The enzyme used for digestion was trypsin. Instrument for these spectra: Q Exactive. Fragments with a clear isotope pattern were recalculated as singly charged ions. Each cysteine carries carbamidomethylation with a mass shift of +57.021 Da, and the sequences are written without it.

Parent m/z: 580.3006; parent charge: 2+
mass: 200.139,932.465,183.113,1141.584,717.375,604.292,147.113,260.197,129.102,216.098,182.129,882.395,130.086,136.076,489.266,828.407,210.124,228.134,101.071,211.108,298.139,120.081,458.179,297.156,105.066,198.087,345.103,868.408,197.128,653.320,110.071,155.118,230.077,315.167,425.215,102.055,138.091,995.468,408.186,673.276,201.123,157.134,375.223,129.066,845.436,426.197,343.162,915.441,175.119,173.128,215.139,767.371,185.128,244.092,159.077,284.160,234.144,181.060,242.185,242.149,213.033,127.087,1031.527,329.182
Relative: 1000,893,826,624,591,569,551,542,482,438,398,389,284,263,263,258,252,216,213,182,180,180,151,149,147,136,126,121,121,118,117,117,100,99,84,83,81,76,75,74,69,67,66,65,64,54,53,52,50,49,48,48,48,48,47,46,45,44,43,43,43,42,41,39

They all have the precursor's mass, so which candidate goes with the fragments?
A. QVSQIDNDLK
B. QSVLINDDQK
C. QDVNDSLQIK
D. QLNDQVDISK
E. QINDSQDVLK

Answer: A

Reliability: firm, 99%
Peak annotations:
  101.071 a1
  129.102 y1-H2O
  130.086 y1-NH3
  147.113 y1
  198.087 int. SQ-H2O
  200.139 a2
  210.124 b2-H2O
  211.108 b2-NH3
  216.098 int. SQ
  228.134 b2
  230.077 int. DN
  242.149 int. QI
  242.185 y2-H2O
  260.197 y2
  297.156 b3-H2O
  298.139 b3-NH3
  315.167 b3
  329.182 int. SQI
  343.162 int. IDN
  345.103 int. DND
  375.223 y3
  425.215 b4-H2O
  426.197 b4-NH3
  489.266 y4
  604.292 y5
  653.320 b6-H2O
  717.375 y6
  767.371 b7-H2O
  828.407 y7-NH3
  845.436 y7
  882.395 b8-H2O
  915.441 y8-NH3
  932.465 y8
  995.468 b9-H2O
  1031.527 y9